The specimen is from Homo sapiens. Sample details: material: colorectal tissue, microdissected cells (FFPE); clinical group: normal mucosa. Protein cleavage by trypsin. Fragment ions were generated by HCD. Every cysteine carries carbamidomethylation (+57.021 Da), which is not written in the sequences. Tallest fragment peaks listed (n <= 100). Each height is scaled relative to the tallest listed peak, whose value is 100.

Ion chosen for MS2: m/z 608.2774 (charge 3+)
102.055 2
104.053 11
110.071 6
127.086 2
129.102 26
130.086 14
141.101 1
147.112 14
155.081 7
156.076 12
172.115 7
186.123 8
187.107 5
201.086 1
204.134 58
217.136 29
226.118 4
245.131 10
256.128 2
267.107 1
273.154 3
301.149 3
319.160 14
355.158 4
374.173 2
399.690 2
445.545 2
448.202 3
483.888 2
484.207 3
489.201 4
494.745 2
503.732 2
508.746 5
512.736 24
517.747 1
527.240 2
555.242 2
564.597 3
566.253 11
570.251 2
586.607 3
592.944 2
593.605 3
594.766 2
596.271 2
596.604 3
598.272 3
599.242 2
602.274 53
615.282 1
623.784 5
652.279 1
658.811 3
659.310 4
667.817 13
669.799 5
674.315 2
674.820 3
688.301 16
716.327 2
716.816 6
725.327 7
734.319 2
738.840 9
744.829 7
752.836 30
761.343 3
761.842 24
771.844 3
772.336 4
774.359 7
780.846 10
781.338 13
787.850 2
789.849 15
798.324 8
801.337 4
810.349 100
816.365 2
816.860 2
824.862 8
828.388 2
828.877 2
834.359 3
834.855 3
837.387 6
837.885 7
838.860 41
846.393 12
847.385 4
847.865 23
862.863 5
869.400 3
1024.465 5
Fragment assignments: {"147.112": "y1", "204.134": "y2", "319.160": "y3", "448.202": "y4", "667.817": "y11^2+", "725.327": "y12^2+", "483.888": "y12^3+", "789.849": "y13^2+", "846.393": "y14^2+", "564.597": "y14^3+", "245.131": "b2", "374.173": "b3", "489.201": "b4", "508.746": "b8^2+", "752.836": "b12^2+", "810.349": "b13^2+", "838.860": "b14^2+", "129.102": "y1-18", "130.086": "y1-17", "186.123": "y2-18", "187.107": "y2-17", "301.149": "y3-18", "658.811": "y11-18^2+", "716.327": "y12-18^2+", "716.816": "y12-17^2+", "780.846": "y13-18^2+", "781.338": "y13-17^2+", "837.387": "y14-18^2+", "837.885": "y14-17^2+", "615.282": "b10-17^2+", "801.337": "b13-18^2+", "217.136": "a2", "602.274": "parent-18^3+", "102.055": "immonium E", "104.053": "immonium M", "659.310": "y11-18^2+ iso1"}
Peptide call: MLEDSQRRTEEEN(deam)GK (secure)
PTMs: deamidation on N13 | Theoretical neutral mass: 1821.8163 Da | Error: -3.3 ppm | Share of listed intensity explained: 66% | Bond coverage: 9 of 14 | Stretches of unproven order: S5-R8, T9-E11